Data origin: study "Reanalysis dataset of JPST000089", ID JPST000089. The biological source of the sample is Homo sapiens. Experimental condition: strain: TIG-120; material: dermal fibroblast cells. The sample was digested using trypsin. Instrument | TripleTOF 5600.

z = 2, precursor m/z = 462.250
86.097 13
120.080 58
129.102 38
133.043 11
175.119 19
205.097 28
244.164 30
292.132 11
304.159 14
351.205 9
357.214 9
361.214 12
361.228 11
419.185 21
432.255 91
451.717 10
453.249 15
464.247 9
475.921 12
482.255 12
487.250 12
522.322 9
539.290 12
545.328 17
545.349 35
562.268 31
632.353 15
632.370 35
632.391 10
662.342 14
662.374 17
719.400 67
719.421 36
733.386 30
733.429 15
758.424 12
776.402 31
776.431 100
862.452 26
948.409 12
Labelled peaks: y1 = 175.119 | y3 = 361.214 | y4 = 432.255 | y5 = 545.349 | y6 = 632.370 | y7 = 719.400 | y8 = 776.431 | b2 = 205.097 | b3 = 292.132 | y7-H2O(2+) = 351.205 | y8-H2O = 758.424 | precursor-H2O(2+) = 453.249 | immonium L/I = 86.097 | immonium F = 120.080
Best hit: FGSSIASVR - very high, 99%
Calculated mass: 922.4872 Da
Matched intensity: 52%
Cleavages seen: 7 of 8
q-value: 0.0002
Protein match: Integrin alpha-11 (ITGA11, Q9UKX5)
Protein positions: 542-550
Residues the ladder does not order: S7-V8